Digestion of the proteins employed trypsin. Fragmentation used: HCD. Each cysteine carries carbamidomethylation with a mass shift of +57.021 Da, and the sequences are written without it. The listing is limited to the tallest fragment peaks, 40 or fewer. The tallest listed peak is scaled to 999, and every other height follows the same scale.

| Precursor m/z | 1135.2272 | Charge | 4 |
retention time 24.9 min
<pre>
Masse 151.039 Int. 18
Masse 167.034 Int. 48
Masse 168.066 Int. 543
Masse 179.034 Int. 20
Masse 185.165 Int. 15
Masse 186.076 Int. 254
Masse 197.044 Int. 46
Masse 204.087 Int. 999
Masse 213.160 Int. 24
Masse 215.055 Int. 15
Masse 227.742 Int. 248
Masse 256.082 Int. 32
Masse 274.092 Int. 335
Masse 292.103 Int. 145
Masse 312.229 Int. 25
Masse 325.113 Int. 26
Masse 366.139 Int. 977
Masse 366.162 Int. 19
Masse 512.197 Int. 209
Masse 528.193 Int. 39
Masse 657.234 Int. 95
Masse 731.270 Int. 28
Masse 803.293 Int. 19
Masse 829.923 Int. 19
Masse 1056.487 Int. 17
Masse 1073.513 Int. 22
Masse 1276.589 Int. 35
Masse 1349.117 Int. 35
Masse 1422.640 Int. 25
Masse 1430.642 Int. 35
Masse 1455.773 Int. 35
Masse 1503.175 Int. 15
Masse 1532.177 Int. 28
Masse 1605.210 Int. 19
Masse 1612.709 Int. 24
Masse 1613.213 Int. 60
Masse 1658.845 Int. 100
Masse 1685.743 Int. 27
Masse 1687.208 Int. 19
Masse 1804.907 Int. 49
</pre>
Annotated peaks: 1073.513 -> y10; 213.160 -> b2; 312.229 -> b3; 1056.487 -> y10-NH3; 185.165 -> a2; 168.066 -> HexNAc-2H2O; 186.076 -> HexNAc-H2O; 204.087 -> HexNAc; 274.092 -> NeuAc-H2O; 292.103 -> NeuAc; 366.139 -> HexHexNAc; 512.197 -> HexHexNAcFuc; 528.193 -> Hex2HexNAc; 657.234 -> HexHexNAcNeuAc; 829.923 -> Y1++; 1455.773 -> Y0; 1658.845 -> Y1; 1804.907 -> Y1+Fuc
Ranked matches:
1) VLVAPPSEEAN[Glycan:HexNAc6Hex7Fuc1NeuAc2]TTK as its M+1 isotope (90%)
Modified residues: an N-glycan of composition HexNAc6Hex7Fuc1NeuAc2 on N11
Chemical formula: C181H298N24O108
Monoisotopic mass: 4535.8564 Da
Intensity explained: 82%
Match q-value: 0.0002
Precursor neutral mass: 4536.880 Da (M+1 peak)
Residues whose order the peaks leave open: V1-L2, P5-K14